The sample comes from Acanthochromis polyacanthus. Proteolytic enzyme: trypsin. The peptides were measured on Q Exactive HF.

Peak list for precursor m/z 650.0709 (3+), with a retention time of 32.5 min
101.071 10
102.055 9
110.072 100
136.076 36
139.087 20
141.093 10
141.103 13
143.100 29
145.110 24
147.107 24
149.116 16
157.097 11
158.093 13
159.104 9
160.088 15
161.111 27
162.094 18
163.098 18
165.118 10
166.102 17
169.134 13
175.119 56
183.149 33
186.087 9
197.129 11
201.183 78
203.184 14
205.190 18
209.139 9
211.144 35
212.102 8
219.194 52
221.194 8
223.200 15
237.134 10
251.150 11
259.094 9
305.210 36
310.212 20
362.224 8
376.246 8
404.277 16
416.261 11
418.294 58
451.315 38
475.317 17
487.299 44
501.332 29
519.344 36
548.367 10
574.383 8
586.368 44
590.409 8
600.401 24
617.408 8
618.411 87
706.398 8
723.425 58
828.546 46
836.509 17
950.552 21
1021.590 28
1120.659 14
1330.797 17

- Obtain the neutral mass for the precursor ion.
  1947.191 Da, found by subtracting 1.00728 from the m/z and multiplying the difference by 3.

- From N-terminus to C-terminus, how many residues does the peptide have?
  The peptide is 15 residues long.

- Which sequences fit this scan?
  [+304.2054]-LTVPLVANLHVAQLR
Confidence in the match: very high, 99%

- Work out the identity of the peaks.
  y(1) (175.119); y(3) (416.261); y(4) (487.299); y(5) (586.368); y(6) (723.425); y(7) (836.509); y(8) (950.552); y(9) (1021.590); y(10) (1120.659); y(12) (1330.797); b(1) (418.294); b(2) (519.344); b(3) (618.411); b(5) (828.546); y(1)-NH3 (158.093); y(6)-NH3 (706.398); b(2)-H2O (501.332); b(3)-H2O (600.401); internal VP-CO (169.134); internal PL-CO (183.149); internal AN (186.087); internal VP (197.129); internal HV-CO (209.139); internal PL (211.144); internal HV (237.134); internal LH (251.150); internal VPL (310.212); immonium Q (101.071); immonium H (110.072); intact tag (305.210)

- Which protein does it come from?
  Extended synaptotagmin-like protein 1a (A0A3Q1F5G1), residues 285 to 299.